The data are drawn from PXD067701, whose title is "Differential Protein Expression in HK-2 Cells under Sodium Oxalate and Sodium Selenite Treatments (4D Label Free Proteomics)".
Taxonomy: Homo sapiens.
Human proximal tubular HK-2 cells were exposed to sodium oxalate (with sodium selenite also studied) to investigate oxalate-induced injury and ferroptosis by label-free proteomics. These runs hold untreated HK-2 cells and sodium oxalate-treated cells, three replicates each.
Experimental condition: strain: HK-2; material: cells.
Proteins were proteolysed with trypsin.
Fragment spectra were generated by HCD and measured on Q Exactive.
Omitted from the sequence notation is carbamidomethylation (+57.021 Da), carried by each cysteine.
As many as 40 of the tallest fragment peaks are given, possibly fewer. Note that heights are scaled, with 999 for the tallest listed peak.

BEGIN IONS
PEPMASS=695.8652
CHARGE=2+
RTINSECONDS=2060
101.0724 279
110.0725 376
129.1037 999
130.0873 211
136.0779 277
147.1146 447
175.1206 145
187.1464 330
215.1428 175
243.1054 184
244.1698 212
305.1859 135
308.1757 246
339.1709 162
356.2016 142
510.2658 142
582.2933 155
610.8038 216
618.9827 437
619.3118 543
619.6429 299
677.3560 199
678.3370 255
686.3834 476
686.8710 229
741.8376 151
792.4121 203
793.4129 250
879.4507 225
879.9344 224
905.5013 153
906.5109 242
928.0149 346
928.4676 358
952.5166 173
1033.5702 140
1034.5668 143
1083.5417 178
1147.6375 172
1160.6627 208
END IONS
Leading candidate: IGHMTDLIYAEK (prob. 90%)
Molecular formula: C62H99N15O19S
Monoisotopic mass: 1389.6962 Da
Error: +14.1 ppm
Matched intensity: 33%
Cleavages seen: 5 of 11
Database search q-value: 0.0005
From protein: Prolyl 4-hydroxylase subunit alpha-2 (P4HA2, O15460)
Protein positions: 27-38
Termini: one end was not made by the enzyme
Order not shown by the fragments: I1-G2, T5-I8, Y9-E11
Explained peaks: immonium H = 110.07 | y1-H2O = 129.10 | y1-NH3 = 130.09 | immonium Y = 136.08 | y1 = 147.11 | b3 = 308.18 | y4 = 510.27 | y10(2+) = 610.80 | precursor-H2O(2+) = 686.87 | y8 = 952.52 | y9 = 1083.54